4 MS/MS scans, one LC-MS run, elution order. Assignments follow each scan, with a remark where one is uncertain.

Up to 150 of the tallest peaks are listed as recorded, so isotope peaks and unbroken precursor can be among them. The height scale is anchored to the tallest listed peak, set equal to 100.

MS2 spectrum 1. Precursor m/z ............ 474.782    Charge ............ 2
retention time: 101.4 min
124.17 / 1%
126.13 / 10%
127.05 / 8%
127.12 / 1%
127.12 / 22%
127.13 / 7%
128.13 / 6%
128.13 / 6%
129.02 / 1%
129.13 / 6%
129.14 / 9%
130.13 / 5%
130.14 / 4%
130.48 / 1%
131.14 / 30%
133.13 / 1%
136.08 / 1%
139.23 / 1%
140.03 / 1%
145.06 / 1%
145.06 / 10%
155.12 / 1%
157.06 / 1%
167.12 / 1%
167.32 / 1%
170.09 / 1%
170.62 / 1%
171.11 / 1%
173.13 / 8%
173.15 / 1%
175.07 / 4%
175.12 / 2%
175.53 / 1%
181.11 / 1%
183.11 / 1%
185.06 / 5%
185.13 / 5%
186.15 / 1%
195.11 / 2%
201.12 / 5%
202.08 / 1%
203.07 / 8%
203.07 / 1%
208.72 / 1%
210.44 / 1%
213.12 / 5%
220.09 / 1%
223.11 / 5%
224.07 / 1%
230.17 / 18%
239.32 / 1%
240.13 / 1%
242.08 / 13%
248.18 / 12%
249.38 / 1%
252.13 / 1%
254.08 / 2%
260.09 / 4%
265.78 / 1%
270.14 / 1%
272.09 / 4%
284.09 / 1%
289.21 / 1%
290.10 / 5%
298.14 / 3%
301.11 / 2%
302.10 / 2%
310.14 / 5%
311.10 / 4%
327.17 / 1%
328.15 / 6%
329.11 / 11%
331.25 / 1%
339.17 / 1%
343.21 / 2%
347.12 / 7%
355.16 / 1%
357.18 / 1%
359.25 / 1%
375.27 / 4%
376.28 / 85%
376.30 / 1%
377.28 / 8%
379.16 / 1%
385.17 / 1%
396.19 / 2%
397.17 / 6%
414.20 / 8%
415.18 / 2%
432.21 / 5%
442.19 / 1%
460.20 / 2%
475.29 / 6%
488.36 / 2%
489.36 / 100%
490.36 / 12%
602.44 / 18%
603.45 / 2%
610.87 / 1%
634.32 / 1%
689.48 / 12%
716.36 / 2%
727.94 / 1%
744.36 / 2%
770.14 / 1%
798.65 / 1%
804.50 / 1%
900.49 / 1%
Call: GSDSLIK[+229.1629] (prob. 95%)
Formula: C38[13C]4H74N9[15N]O14
Calculated monoisotopic mass: 947.5491 Da
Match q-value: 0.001
Explained peaks: 376.28: y1, 489.36: y2, 602.44: y3, 689.48: y4, 804.50: y5, 145.06: b2, 260.09: b3, 347.12: b4, 460.20: b5, 359.25: y1-NH3, 242.08: b3-H2O, 329.11: b4-H2O, 442.19: b5-H2O, 432.21: a5, 173.13: internal-SL-CO, 175.07: internal-SD-CO, 183.11: internal-SL-H2O, 185.06: internal-SD-H2O, 201.12: internal-SL, 203.07: internal-SD, 272.09: internal-SDS-H2O, 290.10: internal-SDS, 230.17: whole tag, 126.13: tag reporter, 127.12: tag reporter, 127.12: tag reporter, 127.13: tag reporter, 128.13: tag reporter, 128.13: tag reporter, 129.13: tag reporter, 129.14: tag reporter, 130.13: tag reporter, 130.14: tag reporter, 131.14: tag reporter, 377.28: y1 13C, 490.36: y2 13C, 603.45: y3 13C

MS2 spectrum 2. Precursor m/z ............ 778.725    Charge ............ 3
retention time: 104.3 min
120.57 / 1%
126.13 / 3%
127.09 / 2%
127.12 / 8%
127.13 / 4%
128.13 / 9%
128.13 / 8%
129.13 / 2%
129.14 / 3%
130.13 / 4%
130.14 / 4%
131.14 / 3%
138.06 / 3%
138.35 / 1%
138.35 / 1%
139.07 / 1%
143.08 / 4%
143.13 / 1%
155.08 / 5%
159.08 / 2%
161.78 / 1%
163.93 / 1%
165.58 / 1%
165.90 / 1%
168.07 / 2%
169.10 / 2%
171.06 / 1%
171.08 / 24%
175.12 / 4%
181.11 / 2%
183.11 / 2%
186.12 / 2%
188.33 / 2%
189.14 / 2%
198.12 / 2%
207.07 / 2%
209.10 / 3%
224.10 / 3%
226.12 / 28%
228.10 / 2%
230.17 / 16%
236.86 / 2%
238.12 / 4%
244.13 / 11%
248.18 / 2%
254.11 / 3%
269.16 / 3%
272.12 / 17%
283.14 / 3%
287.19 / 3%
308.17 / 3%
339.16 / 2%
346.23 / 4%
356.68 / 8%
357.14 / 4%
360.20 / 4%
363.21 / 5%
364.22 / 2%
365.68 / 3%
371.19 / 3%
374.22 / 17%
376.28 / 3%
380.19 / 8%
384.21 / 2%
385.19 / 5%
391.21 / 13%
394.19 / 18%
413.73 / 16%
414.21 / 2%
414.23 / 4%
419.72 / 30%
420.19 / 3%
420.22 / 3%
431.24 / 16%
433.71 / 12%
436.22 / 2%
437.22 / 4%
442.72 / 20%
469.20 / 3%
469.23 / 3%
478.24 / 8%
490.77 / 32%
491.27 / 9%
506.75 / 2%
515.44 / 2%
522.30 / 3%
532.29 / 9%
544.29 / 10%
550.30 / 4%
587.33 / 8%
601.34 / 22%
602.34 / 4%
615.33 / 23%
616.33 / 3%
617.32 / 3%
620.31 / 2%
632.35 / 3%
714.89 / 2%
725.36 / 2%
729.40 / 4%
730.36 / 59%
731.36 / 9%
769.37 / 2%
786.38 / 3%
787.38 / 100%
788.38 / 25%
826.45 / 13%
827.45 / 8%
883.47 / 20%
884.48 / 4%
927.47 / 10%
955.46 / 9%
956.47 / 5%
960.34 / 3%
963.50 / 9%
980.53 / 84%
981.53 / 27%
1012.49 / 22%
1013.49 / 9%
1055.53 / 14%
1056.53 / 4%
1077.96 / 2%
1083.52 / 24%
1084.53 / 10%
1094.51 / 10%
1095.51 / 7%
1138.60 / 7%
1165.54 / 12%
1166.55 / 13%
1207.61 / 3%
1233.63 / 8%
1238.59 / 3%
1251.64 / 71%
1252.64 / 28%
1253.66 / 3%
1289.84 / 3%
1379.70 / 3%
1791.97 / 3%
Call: [+229.1629]-GSP[+15.9949]GADGPAGAP[+15.9949]GTPGPQGIAGQR (prob. 75%); something unlisted (prob. 25%)
Explained peaks: 175.12: y1, 360.20: y3, 431.24: y4, 601.34: y6, 729.40: y7, 826.45: y8, 413.73: y8(2+), 883.47: y9, 980.53: y10, 490.77: y10(2+), 1138.60: y12, 1251.64: y13, 1379.70: y15, 287.19: b1, 374.22: b2, 544.29: b4, 615.33: b5, 730.36: b6, 787.38: b7, 955.46: b9, 1012.49: b10, 1083.52: b11, 414.21: y4-NH3, 963.50: y10-NH3, 532.29: y11-H2O(2+), 1233.63: y13-H2O, 617.32: y13-H2O(2+), 769.37: b7-H2O, 346.23: a2, 587.33: a5, 927.47: a9, 1055.53: a11, 127.09: internal-GP-CO, 143.08: internal-P[+15.9949]G-CO, 155.08: internal-GP, 159.08: internal-GT, 169.10: internal-PA, 171.08: internal-P[+15.9949]G, 198.12: internal-PQ-CO, 226.12: internal-PQ, 254.11: internal-P[+15.9949]GT-H2O, 272.12: internal-P[+15.9949]GT, 283.14: internal-GPQ, 357.14: internal-P[+15.9949]GAD, 380.19: internal-PGPQ, 437.22: internal-PGPQG, 550.30: internal-PGPQGI, 230.17: whole tag, 126.13: tag reporter, 127.12: tag reporter, 127.13: tag reporter, 128.13: tag reporter, 128.13: tag reporter, 129.13: tag reporter, 129.14: tag reporter, 130.13: tag reporter, 130.14: tag reporter, 131.14: tag reporter, 414.23: y8(2+) 13C, 491.27: y10(2+) 13C, 602.34: y6 13C, 616.33: b5 13C, 731.36: b6 13C, 788.38: b7 13C, 827.45: y8 13C, 884.48: y9 13C, 956.47: b9 13C, 981.53: y10 13C, 1013.49: b10 13C, 1056.53: a11 13C, 1084.53: b11 13C, 1252.64: y13 13C

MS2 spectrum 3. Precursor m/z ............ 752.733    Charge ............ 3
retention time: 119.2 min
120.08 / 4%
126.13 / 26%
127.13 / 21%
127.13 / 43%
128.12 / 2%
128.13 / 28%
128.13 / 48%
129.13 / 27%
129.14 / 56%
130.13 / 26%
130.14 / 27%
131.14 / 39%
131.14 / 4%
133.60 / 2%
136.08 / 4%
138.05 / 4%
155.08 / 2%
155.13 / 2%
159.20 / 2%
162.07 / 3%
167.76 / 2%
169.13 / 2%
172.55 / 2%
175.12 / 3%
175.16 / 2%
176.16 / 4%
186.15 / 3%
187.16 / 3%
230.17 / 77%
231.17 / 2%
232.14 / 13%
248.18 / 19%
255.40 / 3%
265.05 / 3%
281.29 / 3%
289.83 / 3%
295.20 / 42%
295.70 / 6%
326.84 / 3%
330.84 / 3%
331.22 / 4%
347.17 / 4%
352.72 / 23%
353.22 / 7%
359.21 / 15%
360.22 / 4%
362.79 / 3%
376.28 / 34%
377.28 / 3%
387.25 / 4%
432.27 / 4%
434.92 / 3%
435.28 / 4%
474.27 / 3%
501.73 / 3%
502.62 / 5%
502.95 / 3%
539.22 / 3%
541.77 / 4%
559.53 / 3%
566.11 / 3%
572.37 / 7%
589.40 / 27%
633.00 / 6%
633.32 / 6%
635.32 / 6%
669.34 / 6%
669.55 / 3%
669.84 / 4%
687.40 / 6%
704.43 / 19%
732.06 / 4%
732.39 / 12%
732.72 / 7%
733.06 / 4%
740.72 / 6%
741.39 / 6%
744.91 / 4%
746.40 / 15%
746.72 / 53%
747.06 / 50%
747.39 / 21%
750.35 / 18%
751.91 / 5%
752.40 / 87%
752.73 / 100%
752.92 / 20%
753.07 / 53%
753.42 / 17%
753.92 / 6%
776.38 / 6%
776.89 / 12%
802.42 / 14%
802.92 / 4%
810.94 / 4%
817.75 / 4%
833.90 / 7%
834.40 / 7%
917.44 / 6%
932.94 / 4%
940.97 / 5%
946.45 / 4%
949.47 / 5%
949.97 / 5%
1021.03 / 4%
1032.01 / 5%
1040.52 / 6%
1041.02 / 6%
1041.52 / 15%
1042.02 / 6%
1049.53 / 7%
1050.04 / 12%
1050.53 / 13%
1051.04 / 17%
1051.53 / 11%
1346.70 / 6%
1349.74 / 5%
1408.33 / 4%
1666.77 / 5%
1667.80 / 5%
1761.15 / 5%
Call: [+229.1629]-EFEDRGFVQVDDGRK[+229.1629] with an M+1 precursor (prob. 99%)
Formula: C93[13C]8H157N25[15N]2O31
Calculated monoisotopic mass: 2254.1748 Da
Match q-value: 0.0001
Taxon: Homo sapiens
Explained peaks: 376.28: y1, 589.40: y3, 295.20: y3(2+), 704.43: y4, 352.72: y4(2+), 1349.74: y10, 810.94: y12(2+), 633.00: y14(3+), 359.21: b1, 635.32: b3, 750.35: b4, 669.34: b9(2+), 776.38: b11(2+), 833.90: b12(2+), 572.37: y3-NH3, 687.40: y4-NH3, 802.42: y5-NH3, 744.91: y11-NH3(2+), 946.45: b6-NH3, 331.22: a1, 746.40: p-H2O(3+), 746.72: p-NH3(3+), 752.40: p(3+), 474.27: internal-FVQV, 120.08: Imm-F, 230.17: whole tag, 126.13: tag reporter, 127.13: tag reporter, 127.13: tag reporter, 128.12: tag reporter, 128.13: tag reporter, 128.13: tag reporter, 129.13: tag reporter, 129.14: tag reporter, 130.13: tag reporter, 130.14: tag reporter, 131.14: tag reporter, 131.14: tag reporter, 231.17: whole tag 13C, 295.70: y3(2+) 13C, 353.22: y4(2+) 13C, 360.22: b1 13C, 377.28: y1 13C, 669.84: b9(2+) 13C, 747.06: p-NH3(3+) 13C, 747.39: p-NH3(3+) 13C2, 752.73: p(3+) 13C, 753.07: p(3+) 13C2, 776.89: b11(2+) 13C, 834.40: b12(2+) 13C

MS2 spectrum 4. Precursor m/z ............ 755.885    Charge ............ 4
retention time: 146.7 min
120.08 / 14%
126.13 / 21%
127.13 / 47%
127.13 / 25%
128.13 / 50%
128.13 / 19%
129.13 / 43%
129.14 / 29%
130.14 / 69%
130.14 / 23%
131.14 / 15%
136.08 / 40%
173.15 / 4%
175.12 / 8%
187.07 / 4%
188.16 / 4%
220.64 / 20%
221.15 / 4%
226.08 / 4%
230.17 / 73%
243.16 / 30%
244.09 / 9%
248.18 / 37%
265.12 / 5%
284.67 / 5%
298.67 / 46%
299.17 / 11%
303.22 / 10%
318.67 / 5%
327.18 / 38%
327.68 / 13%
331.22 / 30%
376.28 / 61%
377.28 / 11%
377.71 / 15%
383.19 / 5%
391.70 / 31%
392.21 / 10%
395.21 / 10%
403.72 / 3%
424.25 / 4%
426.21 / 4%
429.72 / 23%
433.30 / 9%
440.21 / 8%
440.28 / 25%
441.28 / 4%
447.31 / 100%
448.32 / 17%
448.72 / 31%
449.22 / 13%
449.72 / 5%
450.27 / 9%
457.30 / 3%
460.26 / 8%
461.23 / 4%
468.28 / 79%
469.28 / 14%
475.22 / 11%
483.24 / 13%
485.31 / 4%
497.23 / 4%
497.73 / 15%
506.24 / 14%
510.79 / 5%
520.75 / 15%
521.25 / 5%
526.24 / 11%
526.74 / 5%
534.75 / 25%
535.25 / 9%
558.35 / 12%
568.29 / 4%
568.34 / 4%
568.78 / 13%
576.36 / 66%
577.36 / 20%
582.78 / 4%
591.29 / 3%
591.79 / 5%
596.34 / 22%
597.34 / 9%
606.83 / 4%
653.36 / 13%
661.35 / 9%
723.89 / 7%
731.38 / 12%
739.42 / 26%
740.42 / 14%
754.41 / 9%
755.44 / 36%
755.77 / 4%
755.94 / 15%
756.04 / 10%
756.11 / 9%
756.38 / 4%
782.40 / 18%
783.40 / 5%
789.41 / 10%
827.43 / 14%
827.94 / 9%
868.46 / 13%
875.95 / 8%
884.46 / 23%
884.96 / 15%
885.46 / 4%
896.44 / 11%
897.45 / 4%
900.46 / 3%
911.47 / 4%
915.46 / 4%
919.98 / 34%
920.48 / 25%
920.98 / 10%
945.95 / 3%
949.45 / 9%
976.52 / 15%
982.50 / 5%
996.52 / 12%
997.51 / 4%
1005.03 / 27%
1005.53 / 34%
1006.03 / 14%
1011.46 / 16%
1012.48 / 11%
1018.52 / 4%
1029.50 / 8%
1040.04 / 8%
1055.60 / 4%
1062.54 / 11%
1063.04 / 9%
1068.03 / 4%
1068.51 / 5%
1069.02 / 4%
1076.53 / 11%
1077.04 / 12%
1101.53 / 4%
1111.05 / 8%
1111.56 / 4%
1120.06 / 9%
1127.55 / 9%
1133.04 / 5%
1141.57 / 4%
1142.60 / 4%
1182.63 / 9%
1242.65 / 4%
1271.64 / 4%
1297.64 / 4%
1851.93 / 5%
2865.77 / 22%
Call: [+229.1629]-THQGENN[+0.9840]GLANSIRDSLNEYEAK[+229.1629] with an M+1 precursor (prob. 90%)
Formula: C121[13C]8H205N35[15N]2O46
Calculated monoisotopic mass: 3018.5049 Da
Taxon: Homo sapiens
Explained peaks: 376.28: y1, 447.31: y2, 576.36: y3, 739.42: y4, 868.46: y5, 982.50: y6, 1182.63: y8, 1297.64: y9, 827.43: y12(2+), 884.46: y13(2+), 919.98: y14(2+), 976.52: y15(2+), 1005.03: y16(2+), 1062.54: y17(2+), 331.22: b1, 468.28: b2, 596.34: b3, 298.67: b3(2+), 653.36: b4, 327.18: b4(2+), 782.40: b5, 391.70: b5(2+), 896.44: b6, 448.72: b6(2+), 1011.46: b7, 506.24: b7(2+), 534.75: b8(2+), 591.29: b9(2+), 1076.53: b18(2+), 558.35: y3-H2O, 875.95: y13-NH3(2+), 911.47: y14-NH3(2+), 996.52: y16-NH3(2+), 1111.05: y18-NH3(2+), 450.27: b2-H2O, 318.67: b4-NH3(2+), 383.19: b5-NH3(2+), 440.21: b6-NH3(2+), 497.23: b7-H2O(2+), 497.73: b7-NH3(2+), 526.24: b8-NH3(2+), 582.78: b9-NH3(2+), 1068.03: b18-NH3(2+), 303.22: a1, 440.28: a2, 568.34: a3, 754.41: a5, 187.07: internal-GE, 226.08: internal-EN-H2O, 244.09: internal-EN, 299.17: internal-LAN, 136.08: Imm-Y, 230.17: whole tag, 126.13: tag reporter, 127.13: tag reporter, 127.13: tag reporter, 128.13: tag reporter, 128.13: tag reporter, 129.13: tag reporter, 129.14: tag reporter, 130.14: tag reporter, 130.14: tag reporter, 131.14: tag reporter, 327.68: b4(2+) 13C, 377.28: y1 13C, 392.21: b5(2+) 13C, 441.28: a2 13C, 448.32: y2 13C, 449.22: b6(2+) 13C, 449.72: b6(2+) 13C2, 469.28: b2 13C, 526.74: b8-NH3(2+) 13C, 535.25: b8(2+) 13C, 577.36: y3 13C, 591.79: b9(2+) 13C, 597.34: b3 13C, 740.42: y4 13C, 783.40: b5 13C, 827.94: y12(2+) 13C, 884.96: y13(2+) 13C, 885.46: y13(2+) 13C2, 897.45: b6 13C, 920.48: y14(2+) 13C, 920.98: y14(2+) 13C2, 1005.53: y16(2+) 13C, 1006.03: y16(2+) 13C2, 1063.04: y17(2+) 13C, 1077.04: b18(2+) 13C, 1111.56: y18-NH3(2+) 13C

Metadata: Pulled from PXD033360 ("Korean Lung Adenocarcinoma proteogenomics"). Organism of origin: Homo sapiens. Conditions of this sample: material: lung tissue; clinical group: never-smoker lung adenocarcinoma without EGFR or ALK alteration; extract: tryptic peptides, high-pH reversed-phase fraction, global proteome; fraction: 22. Protease used: trypsin. Note that the data were acquired on Q Exactive with HCD fragmentation.